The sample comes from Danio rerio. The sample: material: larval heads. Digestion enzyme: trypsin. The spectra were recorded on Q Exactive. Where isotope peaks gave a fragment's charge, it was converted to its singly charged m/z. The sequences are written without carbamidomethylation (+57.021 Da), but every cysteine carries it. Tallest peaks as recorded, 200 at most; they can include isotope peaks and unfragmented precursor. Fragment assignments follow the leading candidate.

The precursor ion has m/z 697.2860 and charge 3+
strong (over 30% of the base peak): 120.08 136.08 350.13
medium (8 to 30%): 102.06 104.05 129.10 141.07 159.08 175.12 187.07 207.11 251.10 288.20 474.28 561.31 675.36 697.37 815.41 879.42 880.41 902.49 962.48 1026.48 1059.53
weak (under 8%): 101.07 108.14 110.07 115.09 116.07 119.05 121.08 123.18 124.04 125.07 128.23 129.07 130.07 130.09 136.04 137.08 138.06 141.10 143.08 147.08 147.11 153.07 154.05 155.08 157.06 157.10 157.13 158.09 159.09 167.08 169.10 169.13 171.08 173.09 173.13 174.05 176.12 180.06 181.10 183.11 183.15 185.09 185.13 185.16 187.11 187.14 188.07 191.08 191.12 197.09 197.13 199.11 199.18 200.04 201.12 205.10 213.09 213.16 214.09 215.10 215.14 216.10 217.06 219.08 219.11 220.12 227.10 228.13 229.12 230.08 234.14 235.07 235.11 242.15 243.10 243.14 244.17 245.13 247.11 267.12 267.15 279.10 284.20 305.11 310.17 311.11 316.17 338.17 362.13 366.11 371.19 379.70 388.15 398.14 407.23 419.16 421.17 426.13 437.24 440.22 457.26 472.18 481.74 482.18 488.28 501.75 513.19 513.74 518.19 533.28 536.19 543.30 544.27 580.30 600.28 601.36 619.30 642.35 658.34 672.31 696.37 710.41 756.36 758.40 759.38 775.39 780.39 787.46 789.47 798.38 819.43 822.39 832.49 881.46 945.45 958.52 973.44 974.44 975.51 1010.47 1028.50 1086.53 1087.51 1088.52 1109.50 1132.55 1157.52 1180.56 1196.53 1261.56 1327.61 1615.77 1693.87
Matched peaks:
- y1 +R, 175.12
- y2 +I, 288.20
- y3 +W, 474.28
- y4 +S, 561.31
- y5 +N, 675.36
- y6 +M(ox), 822.39
- y7 +G, 879.42
- y8 +F, 1026.48
- y8++, 513.74
- y9 +M, 1157.52
- b2 +GE, 187.07
- b3 +Y, 350.13
- b4 +A, 421.17
- b5 +D, 536.19
- y1-NH3, 158.09
- y3-NH3, 457.26
- y4-H2O, 543.30
- y6-CH4SO, 758.40
- y7-CH4SO, 815.41
- y8-CH4SO, 962.48
- y8-CH4SO++, 481.74
- b5-H2O, 518.19
- a2, 159.08
- int. SM-CO, 191.08
- int. FG, 205.10
- int. YA-CO, 207.11
- int. M(ox)S-H2O, 217.06
- int. SM, 219.08
- int. M(ox)S, 235.07
- int. YA, 235.11
- int. DY-CO, 251.10
- int. DY, 279.10
- int. YM(ox), 311.11
- int. M(ox)SM, 366.11
- int. YM(ox)S, 398.14
- int. DYM(ox), 426.13
- int. YADY, 513.19
- Imm-E, 102.06
- Imm-M, 104.05
- Imm-F, 120.08
- Imm-Y, 136.08
- Imm-W, 159.09
- Imm-F M+1, 121.08
- Imm-Y M+1, 137.08
- y1 M+1, 176.12
- b2 M+1, 188.07
Possible peptides:
1. GEYADYM(ox)SMFGM(ox)NSWIR 90%
2. GEYADYMSM(ox)FGM(ox)NSWIR 10%
Modifications: oxidation on M7 and oxidation on M12
Molecular formula: C91H128N22O29S3
Calculated monoisotopic mass: 2088.8380 Da
Share of listed intensity explained: 59%
Bonds covered: 13 of 16
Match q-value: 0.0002
Protein match: Crystallin gamma EM2-8 (crygm2d8, Q6DGX6)